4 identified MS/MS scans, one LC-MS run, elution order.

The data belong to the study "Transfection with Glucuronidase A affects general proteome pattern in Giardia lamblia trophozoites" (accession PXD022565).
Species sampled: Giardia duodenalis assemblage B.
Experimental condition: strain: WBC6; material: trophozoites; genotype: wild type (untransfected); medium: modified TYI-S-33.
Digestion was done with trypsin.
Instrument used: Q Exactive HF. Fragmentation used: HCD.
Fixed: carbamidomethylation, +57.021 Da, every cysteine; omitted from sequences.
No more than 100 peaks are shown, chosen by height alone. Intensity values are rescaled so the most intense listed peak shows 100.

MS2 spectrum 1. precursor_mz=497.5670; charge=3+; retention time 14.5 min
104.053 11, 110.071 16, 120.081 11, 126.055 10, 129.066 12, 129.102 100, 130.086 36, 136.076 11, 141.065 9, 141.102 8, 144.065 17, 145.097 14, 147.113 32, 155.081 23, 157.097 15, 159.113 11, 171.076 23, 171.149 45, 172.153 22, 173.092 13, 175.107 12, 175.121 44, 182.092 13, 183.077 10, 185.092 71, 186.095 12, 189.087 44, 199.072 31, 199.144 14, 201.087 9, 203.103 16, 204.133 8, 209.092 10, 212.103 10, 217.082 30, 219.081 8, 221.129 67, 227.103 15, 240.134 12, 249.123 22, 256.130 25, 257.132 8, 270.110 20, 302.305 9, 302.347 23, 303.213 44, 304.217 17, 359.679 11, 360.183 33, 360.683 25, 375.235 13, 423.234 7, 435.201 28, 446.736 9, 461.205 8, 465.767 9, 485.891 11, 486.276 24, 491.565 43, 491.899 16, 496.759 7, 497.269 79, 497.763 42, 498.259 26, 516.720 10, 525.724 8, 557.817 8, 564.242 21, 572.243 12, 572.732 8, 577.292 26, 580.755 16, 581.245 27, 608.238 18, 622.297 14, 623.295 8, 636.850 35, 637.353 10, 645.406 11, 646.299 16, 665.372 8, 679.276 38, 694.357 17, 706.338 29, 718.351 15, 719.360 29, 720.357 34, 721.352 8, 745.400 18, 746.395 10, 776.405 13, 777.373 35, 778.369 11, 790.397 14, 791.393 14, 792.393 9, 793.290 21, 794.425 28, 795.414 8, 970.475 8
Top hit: QALQEKNDEMER
Probability correct: 0.99
Other possibilities: nothing close
Molecular formula: C59H99N19O24S
Observed mass: 1489.679 Da
Peak labels: immonium M = 104.053, y1 = 175.121, b2-18 = 182.092, b2-17 = 183.077, b4-18 = 423.234, y3 = 435.201, y7^2+ = 461.205, parent-18^3+ = 491.565, parent-18^3+ isotope = 491.899, y8-18^2+ = 516.720, y8^2+ = 525.724, y4 = 564.242, y9-18^2+ = 580.755, y9-17^2+ = 581.245, y10^2+ = 646.299, y5 = 679.276, b7-18 = 794.425

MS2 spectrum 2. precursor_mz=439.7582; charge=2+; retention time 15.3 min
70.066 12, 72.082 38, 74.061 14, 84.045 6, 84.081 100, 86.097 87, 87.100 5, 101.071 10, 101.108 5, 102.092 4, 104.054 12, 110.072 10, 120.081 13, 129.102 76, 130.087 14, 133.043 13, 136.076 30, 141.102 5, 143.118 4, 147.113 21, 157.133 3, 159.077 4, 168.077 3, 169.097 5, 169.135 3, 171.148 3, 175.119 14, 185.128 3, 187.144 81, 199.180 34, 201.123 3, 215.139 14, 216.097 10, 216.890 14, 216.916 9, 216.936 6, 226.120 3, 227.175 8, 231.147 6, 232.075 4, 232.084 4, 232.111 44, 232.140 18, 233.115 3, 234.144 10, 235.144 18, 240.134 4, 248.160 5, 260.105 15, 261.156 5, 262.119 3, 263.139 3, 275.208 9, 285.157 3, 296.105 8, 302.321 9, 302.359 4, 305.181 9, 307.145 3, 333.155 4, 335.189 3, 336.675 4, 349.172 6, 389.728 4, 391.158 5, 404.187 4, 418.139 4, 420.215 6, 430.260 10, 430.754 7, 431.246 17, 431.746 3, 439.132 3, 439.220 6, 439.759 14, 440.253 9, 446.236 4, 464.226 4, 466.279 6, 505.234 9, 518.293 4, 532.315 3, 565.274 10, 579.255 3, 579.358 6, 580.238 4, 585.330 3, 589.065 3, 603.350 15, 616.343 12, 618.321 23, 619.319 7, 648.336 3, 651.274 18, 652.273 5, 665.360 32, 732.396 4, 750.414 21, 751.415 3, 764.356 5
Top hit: KFANIGTK
Probability correct: 0.99
Other possibilities: nothing close
Molecular formula: C40H67N11O11
Observed mass: 877.502 Da
Peak labels: immonium T = 74.061, immonium K-17 = 84.081, immonium L/I = 86.097, immonium L/I isotope = 87.100, a1 = 101.108, immonium F = 120.081, y1-18 = 129.102, y1-17 = 130.087, y1 = 147.113, y4-17^2+ = 201.123, y2 = 248.160, y3 = 305.181, parent-18^2+ = 430.754, parent-17^2+ = 431.246, parent-17^2+ isotope = 431.746, parent^2+ = 439.759, y5 = 532.315, y6-18 = 585.330, y6 = 603.350, b7 = 732.396, y7 = 750.414, y7 isotope = 751.415
Likely interfering peptide: LLACADSK (2+), giving b2 = 227.175, y2 = 234.144, y3 = 349.172, y5 = 580.238, y6 = 651.274, y7 = 764.356

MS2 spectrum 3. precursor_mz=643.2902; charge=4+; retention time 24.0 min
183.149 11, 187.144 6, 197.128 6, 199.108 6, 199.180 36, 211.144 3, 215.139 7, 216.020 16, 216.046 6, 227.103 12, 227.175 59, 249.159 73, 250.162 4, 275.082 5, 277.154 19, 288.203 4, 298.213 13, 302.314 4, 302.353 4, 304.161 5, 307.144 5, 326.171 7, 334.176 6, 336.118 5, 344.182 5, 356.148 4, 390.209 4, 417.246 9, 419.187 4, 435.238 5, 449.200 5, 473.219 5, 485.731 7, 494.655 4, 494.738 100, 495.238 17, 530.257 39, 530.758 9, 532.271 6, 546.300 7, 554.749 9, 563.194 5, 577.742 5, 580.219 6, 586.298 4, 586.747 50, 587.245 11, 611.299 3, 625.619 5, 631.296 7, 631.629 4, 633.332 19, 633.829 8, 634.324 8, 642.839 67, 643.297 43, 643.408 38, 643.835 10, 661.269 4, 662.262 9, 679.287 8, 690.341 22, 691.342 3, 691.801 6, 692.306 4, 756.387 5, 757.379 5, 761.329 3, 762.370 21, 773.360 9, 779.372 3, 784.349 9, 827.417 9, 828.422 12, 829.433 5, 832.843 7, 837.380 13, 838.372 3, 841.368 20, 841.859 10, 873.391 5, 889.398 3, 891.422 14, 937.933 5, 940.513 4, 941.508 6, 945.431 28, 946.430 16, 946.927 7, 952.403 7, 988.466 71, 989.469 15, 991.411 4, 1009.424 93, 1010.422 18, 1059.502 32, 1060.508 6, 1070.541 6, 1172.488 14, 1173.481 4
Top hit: CNTGFVPINGQCADKEGATDKCK
Probability correct: 0.90
Other possibilities: nothing close
Molecular formula: C104H168N32O38S3
Observed mass: 2569.132 Da
Peak labels: b2 = 275.082, y2 = 307.144, y3 = 435.238, b5-17 = 563.194, b5 = 580.219, y17^3+ = 631.296, y17^3+ isotope = 631.629, b6-18 = 661.269, b6-17 = 662.262, b6 = 679.287, y12^2+ = 691.801, y12^2+ isotope = 692.306, y7 = 779.372, y14^2+ = 784.349, y15-17^2+ = 832.843, y15^2+ = 841.368, y16-17^2+ = 889.398, y17-17^2+ = 937.933
Likely interfering peptide: IYGDM[Oxidation]GTDIER (2+), giving b2 = 277.154, y2 = 304.161, b3 = 334.176, y3 = 417.246, b4 = 449.200, y4 = 532.271, y6 = 690.341, y7 = 837.380, y8 = 952.403, y9 = 1009.424, y10 = 1172.488

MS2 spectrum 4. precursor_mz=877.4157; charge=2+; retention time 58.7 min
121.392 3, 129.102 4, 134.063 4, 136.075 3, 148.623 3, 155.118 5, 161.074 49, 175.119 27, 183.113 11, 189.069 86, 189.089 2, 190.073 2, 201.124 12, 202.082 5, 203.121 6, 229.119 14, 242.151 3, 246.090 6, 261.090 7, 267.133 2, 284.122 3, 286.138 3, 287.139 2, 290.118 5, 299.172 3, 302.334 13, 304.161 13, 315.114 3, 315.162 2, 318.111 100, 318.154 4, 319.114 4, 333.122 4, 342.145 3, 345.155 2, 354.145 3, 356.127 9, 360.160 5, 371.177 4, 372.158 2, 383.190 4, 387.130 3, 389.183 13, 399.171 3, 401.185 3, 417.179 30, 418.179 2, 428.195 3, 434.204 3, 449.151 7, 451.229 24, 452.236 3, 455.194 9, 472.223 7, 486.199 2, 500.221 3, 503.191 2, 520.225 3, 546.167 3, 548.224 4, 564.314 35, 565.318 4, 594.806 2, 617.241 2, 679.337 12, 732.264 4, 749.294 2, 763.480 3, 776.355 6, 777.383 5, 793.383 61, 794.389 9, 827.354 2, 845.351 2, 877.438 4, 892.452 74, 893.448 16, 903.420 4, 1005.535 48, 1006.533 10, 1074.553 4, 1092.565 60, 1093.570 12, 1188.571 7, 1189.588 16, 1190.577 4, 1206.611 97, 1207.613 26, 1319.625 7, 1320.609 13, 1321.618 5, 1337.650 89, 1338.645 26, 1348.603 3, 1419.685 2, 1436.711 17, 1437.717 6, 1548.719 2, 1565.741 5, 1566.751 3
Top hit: GMEVMNSLVNDLFER
Probability correct: 0.99
Other possibilities: nothing close
Molecular formula: C74H120N20O25S2
Observed mass: 1752.817 Da
Peak labels: a2 = 161.074, y1 = 175.119, int SL-18 = 183.113, b2 = 189.069, b2 isotope = 190.073, int SL = 201.124, int NS = 202.082, int EV = 229.119, int MN = 246.090, int ME = 261.090, a3 = 290.118, y2 = 304.161, int MNS-18 = 315.114, b3 = 318.111, b3 isotope = 319.114, int MNS = 333.122, int MEV-18 = 342.145, int MEV = 360.160, a4 = 389.183, b4-18 = 399.171, b4 = 417.179, b4 isotope = 418.179, y3-17 = 434.204, y3 = 451.229, y3 isotope = 452.236, a5 = 520.225, b5 = 548.224, y4 = 564.314, y4 isotope = 565.318, y10-18^2+ = 594.806, y5 = 679.337, b7-17 = 732.264, b7 = 749.294, y6-17 = 776.355, y6 = 793.383, y6 isotope = 794.389, b8-17 = 845.351, y7 = 892.452, y7 isotope = 893.448, y8 = 1005.535, y8 isotope = 1006.533, y9-18 = 1074.553, y9 = 1092.565, y9 isotope = 1093.570, y10-17 = 1189.588, y10 = 1206.611, y10 isotope = 1207.613, y11 = 1337.650, y11 isotope = 1338.645, y12-17 = 1419.685, y12 = 1436.711, y12 isotope = 1437.717